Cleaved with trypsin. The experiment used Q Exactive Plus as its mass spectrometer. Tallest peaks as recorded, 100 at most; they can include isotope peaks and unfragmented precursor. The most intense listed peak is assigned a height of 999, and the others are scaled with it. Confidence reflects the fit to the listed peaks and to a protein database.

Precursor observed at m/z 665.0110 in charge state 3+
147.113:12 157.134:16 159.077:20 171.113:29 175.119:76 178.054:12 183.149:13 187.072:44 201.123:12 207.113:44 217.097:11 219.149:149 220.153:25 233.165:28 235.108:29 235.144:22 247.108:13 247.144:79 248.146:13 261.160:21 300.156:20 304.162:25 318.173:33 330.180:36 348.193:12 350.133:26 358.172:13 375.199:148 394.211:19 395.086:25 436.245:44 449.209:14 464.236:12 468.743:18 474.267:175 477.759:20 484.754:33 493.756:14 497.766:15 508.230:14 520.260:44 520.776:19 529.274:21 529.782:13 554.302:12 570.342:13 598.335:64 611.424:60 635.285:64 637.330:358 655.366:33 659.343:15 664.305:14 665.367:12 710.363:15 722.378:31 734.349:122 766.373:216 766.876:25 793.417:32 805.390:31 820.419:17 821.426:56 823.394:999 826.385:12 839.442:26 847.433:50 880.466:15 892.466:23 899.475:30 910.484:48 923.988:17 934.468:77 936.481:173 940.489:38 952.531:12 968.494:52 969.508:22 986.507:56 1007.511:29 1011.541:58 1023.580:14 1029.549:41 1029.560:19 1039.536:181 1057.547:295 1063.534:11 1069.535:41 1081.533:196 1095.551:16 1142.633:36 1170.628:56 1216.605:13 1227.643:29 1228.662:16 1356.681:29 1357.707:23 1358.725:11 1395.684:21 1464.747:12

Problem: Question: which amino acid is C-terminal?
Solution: R = arginine.

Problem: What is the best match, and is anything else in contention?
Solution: FSIIHGPFSALGEYVAER, near certain

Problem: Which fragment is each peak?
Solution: y7 (823.39), y5 (637.33), b10 (1057.55), y6 (766.37), b10-H2O (1039.54), y4 (474.27), y8 (936.48), y3 (375.20), y1 (175.12), b5 (598.34), b11 (1170.63), b9 (986.51), b9-H2O (968.49), a2 (207.11), int GE (187.07), a10 (1029.55), a11 (1142.63), b3-H2O (330.18), b9-H2O++ (484.75), y7-H2O (805.39), b8 (899.48), b13 (1356.68), b12 (1227.64), y9 (1007.51), int LG (171.11), b2 (235.11), int GEY (350.13), y2 (304.16), y13 (1395.68), b10++ (529.27), int LGE (300.16), int SA (159.08), y8++ (468.74), prec-NH3+++ (659.34), b9++ (493.76), a5 (570.34), y3-NH3 (358.17), int SI (201.12), b3 (348.19), b2-H2O (217.10)

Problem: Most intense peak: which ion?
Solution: Ion y7 is the peak at m/z 823.394: the last 7 residues (GEYVAER), charge 1+.

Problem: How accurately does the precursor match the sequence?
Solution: m/z (calc) = 665.0108; error = +0.3 ppm.

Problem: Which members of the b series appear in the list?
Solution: b2, b3, b5, b8, b9, b10, b11, b12 and b13.